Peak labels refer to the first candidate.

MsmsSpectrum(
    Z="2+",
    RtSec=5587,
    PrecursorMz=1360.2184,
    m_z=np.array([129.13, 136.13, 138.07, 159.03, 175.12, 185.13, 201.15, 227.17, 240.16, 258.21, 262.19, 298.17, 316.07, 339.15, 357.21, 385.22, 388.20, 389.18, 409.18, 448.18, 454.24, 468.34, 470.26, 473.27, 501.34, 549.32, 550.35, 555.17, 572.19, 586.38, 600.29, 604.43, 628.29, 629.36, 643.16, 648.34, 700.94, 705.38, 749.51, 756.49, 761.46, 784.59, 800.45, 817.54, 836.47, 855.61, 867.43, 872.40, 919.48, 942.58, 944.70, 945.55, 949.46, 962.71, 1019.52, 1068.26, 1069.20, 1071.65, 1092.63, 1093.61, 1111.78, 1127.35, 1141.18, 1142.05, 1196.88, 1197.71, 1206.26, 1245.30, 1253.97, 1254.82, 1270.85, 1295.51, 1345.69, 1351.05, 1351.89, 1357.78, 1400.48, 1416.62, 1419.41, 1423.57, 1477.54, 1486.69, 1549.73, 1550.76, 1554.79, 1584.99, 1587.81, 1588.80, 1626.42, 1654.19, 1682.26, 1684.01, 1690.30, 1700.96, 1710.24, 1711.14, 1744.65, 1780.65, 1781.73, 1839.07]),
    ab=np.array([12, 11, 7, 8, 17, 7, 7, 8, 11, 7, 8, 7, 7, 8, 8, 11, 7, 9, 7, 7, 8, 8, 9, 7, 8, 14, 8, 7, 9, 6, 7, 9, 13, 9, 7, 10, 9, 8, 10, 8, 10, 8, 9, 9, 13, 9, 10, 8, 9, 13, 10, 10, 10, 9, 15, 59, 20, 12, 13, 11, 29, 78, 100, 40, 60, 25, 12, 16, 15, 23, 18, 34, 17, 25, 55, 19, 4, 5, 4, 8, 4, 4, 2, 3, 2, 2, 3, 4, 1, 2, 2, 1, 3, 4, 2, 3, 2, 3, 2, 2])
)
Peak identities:
  175.12 y1
  262.19 y2
  448.18 y4
  549.32 y5
  648.34 y6
  749.51 y7
  836.47 y8
  949.46 y9
  1270.85 y12
  1357.78 y13
  1486.69 y14
  1587.81 y15
  1700.96 y16
  919.48 y17++
  1068.26 y20++
  1111.78 y21++
  1196.88 y23++
  385.22 b4
  942.58 b18++
  1684.01 y16-NH3
  1245.30 y24-H2O++
  185.13 a2
  357.21 a4
  470.26 a5
  1019.52 b10 or y19++
  1351.05 prec-H2O++
  1588.80 y15 isotope
Best candidate: IVDGLSPLSHLTESSSFLSTVTSVSR
P(correct): 90%
Mods: none | Error: +5.4 ppm | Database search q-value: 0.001 | Protein match: Microtubule cross-linking factor 1 (Mtcl1, Q3UHU5) | Position in protein: 886-911 | Protein's organism: Mus musculus | Precursor neutral mass: 2718.422 Da

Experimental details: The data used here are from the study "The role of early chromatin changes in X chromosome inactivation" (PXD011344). Organism: Mus musculus. Sample conditions: strain: TX1072 female embryonic stem cell line or derived clone; material: embryonic stem cell nuclear extract; extract: anti-FLAG immunoprecipitation, on-bead digest. Enzyme: trypsin. Fragmentation: HCD; instrument: Orbitrap Fusion. MS2 resolution: low (0.5 m/z tolerance).